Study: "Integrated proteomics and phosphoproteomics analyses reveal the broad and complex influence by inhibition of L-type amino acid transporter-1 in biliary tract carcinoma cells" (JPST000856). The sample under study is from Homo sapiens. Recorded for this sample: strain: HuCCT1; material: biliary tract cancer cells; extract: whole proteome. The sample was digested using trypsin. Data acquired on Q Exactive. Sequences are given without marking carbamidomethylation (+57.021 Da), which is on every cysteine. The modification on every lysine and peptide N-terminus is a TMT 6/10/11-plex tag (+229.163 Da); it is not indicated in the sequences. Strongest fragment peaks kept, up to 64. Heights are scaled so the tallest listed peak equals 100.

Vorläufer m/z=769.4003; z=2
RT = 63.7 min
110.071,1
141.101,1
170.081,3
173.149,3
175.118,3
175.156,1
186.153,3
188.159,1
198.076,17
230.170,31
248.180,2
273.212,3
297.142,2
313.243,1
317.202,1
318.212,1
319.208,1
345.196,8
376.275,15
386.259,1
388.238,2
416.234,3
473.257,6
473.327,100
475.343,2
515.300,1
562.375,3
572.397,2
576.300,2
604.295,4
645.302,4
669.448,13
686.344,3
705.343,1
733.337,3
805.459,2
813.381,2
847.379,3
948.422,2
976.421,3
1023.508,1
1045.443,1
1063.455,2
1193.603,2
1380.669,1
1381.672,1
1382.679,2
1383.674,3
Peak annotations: 376.275 y1 +K | 475.343 y2 +V | 562.375 y3 +S | 805.459 y5 +NE | 1193.603 y9 | 345.196 b1 +D | 416.234 b2 +A | 473.257 b3 +G | 604.295 b4 +M | 733.337 b5 +E | 847.379 b6 +N | 976.421 b7 +E | 1063.455 b8 +S | 1045.443 b8-H2O | 317.202 a1 | 388.238 a2 | 576.300 a4 | 705.343 a5 | 948.422 a7 | 230.170 tag ion
Match: DAGMENESVK (confident, 99%)
Modifications: only the fixed ones
Elemental formula: C58[13C]8H110N14[15N]2O23S
Calculated monoisotopic mass: 1536.7860 Da
Precursor mass error: +0.1 ppm
Protein: Leucine zipper protein 1 (LUZP1, Q86V48)
Organism: Homo sapiens
Precursor neutral mass: 1536.786 Da